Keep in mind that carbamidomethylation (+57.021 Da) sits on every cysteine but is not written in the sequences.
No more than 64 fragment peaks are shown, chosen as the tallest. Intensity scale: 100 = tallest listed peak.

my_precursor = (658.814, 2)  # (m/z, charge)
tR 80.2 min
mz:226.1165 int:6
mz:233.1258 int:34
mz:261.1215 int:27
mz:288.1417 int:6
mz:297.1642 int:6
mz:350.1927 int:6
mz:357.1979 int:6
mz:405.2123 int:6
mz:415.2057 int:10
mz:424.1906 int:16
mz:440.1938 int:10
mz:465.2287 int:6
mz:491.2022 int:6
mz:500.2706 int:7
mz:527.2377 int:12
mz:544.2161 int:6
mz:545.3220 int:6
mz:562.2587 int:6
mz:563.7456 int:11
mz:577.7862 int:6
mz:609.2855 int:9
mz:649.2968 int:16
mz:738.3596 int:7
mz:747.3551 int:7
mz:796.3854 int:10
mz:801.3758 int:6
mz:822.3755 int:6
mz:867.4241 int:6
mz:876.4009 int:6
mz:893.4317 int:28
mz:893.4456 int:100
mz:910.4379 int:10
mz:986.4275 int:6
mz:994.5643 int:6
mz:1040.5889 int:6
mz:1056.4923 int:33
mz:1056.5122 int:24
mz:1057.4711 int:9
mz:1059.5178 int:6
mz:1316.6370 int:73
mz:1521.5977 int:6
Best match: YPYPFSTEANK [fairly confident, 90%]
Formula: C62H85N13O19
Calculated mass: 1315.6085 Da
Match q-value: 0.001
Source protein: Large ribosomal subunit protein uL1m (mrpl1.S, Q6DE41)
Location: 156-166
Measured neutral mass: 1315.613 Da
Explained peaks: 796.3854 -> y7, 893.4317 -> y8 +P, 1056.4923 -> y9 +Y, 261.1215 -> b2 +YP, 424.1906 -> b3 +Y, 876.4009 -> y8-NH3, 233.1258 -> a2

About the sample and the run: The sample originates from Xenopus laevis. Sample conditions: material: chromatin immunoprecipitate from sperm nuclei replicated in egg extract; extract: formaldehyde cross-linked chromatin immunoprecipitation, in-gel tryptic digest. The peptides result from digestion with trypsin. Measurements were performed with TripleTOF 4600 as the instrument.